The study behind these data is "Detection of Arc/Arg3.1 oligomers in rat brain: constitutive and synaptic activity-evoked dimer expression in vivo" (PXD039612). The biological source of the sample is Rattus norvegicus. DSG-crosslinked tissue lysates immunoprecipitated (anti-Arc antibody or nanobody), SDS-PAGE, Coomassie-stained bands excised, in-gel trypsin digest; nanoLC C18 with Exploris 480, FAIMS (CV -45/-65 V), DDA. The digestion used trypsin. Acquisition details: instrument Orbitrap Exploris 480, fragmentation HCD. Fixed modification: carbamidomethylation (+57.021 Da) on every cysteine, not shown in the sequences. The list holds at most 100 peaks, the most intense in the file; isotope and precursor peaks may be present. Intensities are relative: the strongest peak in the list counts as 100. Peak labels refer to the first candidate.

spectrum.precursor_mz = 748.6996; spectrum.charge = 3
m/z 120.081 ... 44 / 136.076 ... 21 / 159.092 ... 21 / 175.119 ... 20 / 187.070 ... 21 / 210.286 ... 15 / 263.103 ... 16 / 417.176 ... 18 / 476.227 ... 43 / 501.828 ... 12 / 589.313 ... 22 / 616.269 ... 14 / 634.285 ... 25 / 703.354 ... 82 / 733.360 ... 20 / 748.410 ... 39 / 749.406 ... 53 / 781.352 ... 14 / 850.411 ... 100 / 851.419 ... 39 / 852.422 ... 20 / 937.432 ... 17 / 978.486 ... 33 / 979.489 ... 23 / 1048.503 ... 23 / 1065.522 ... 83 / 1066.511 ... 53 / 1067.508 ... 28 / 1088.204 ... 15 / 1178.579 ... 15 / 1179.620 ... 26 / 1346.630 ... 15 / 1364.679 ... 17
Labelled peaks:
Imm-F: 120.081
Imm-W: 159.092
y(1): 175.119
internal-DA: 187.070
b(2): 263.103
b(4)-18: 417.176
y(3): 476.227
y(4): 589.313
b(6)-18: 616.269
b(6): 634.285
y(5): 703.354
b(7): 781.352
y(6): 850.411
y(6) isotope: 851.419
y(6) 2nd isotope: 852.422
b(9): 937.432
y(7): 978.486
y(7) isotope: 979.489
y(8)-17: 1048.503
y(8): 1065.522
y(9): 1178.579
y(11)-18: 1346.630
y(11): 1364.679
Ranking:
#1 FDATQAFVGELSQFNIWDR - strong
Monoisotopic mass: 2243.0647 Da
Precursor mass error: +5.4 ppm
Intensity explained: 72%
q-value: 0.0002
From protein: Neuronal pentraxin-2 (Nptx2, P97738)
Order not shown by the fragments: F1-D2, A3-A6, W17-D18